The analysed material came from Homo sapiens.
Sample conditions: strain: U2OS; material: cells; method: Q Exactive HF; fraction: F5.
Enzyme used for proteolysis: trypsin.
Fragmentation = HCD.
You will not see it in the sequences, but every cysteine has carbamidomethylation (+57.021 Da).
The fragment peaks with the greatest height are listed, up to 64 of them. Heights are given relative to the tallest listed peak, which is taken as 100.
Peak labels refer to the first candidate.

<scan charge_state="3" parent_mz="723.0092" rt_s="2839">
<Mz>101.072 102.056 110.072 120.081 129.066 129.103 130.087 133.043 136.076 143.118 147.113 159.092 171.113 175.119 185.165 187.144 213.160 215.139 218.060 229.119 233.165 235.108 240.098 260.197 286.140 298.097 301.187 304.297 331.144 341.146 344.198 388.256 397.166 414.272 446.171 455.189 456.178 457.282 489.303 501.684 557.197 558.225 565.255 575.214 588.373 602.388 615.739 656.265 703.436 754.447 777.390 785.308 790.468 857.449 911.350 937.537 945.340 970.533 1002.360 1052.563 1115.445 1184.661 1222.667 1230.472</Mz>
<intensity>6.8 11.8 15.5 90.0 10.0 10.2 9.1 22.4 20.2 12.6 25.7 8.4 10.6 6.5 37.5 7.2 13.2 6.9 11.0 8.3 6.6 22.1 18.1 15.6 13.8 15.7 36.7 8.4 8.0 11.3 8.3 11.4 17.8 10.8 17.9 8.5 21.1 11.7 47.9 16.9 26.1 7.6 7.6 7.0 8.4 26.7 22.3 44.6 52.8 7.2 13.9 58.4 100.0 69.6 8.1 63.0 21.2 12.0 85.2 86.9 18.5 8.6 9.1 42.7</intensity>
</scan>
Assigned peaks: [(147.113, "y1 +K"), (260.197, "y2 +L"), (388.256, "y3 +Q"), (489.303, "y4 +T"), (602.388, "y5 +L"), (703.436, "y6 +T"), (790.468, "y7 +S"), (937.537, "y8 +F"), (1052.563, "y9 +D"), (1222.667, "y11 +GL"), (298.097, "b2 +CH"), (397.166, "b3 +V"), (557.197, "b4 +C"), (656.265, "b5 +V"), (785.308, "b6 +E"), (945.340, "b7 +C"), (1002.360, "b8 +G"), (501.684, "b8(2+)"), (1115.445, "b9 +L"), (558.225, "b9(2+)"), (1230.472, "b10 +D"), (615.739, "b10(2+)"), (129.103, "y1-H2O"), (130.087, "y1-NH3"), (133.043, "a1"), (143.118, "int(GL-CO)"), (171.113, "int(GL)"), (187.144, "int(TL-CO)"), (215.139, "int(TL)"), (218.060, "int(CG)"), (229.119, "int(VE)"), (235.108, "int(FS)"), (286.140, "int(GLD)"), (331.144, "int(CGL)"), (446.171, "int(VECG)"), (101.072, "Q immonium"), (102.056, "E immonium"), (110.072, "H immonium"), (120.081, "F immonium")]
Hits:
#1 CHVCVECGLDFSTLTQLK (firm, 99%)
Elemental formula: C91H147N25O30S3
Monoisotopic mass: 2165.9908 Da
Error: +6.9 ppm
Matched intensity: 74%
Bond coverage: 16 of 17
From protein: Zinc finger protein 710 (ZNF710, Q8N1W2)
Protein's organism: Homo sapiens
Neutral mass: 2166.006 Da
Stretches of unproven order: C1-H2